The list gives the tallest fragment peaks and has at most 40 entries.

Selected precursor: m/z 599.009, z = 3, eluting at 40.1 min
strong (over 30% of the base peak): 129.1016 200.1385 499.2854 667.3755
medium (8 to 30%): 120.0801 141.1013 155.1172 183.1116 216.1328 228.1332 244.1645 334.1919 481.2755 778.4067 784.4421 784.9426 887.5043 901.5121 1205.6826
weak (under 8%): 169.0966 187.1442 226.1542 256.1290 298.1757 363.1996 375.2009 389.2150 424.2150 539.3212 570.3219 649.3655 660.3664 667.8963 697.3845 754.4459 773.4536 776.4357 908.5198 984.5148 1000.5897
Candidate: NIFSKPSILQPAPGTPK 0.99
Mods: none; Chemical formula: C83H135N21O23; Calculated mass: 1794.0040 Da; Bond coverage: 8 of 16; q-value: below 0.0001; Organism: Caenorhabditis elegans; Observed mass: 1794.005 Da
Peaks accounted for: 120.0801 imm. F, 129.1016 y_1-H2O, 141.1013 int(PA-CO), 169.0966 int(PA), 200.1385 a_2, 216.1328 int(SK), 226.1542 y_2-H2O, 228.1332 b_2, 244.1645 y_2, 256.1290 int(PGT), 298.1757 int(PSI), 334.1919 y_7^2+, 363.1996 int(FSK), 375.2009 b_3, 389.2150 y_8-H2O^2+, 424.2150 int(PAPGT), 481.2755 y_5-H2O, 499.2854 y_5, 570.3219 y_6, 649.3655 y_7-H2O, 667.3755 y_7, 778.4067 y_8-NH3, 784.4421 y_15^2+, 784.9426 y_15^2+ isotope, 908.5198 y_9, 1205.6826 y_12

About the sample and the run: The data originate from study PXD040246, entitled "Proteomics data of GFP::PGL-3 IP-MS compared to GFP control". The biological material was derived from Caenorhabditis elegans. The digestion used trypsin. The spectra come from Orbitrap Exploris 480, and fragmentation was by HCD.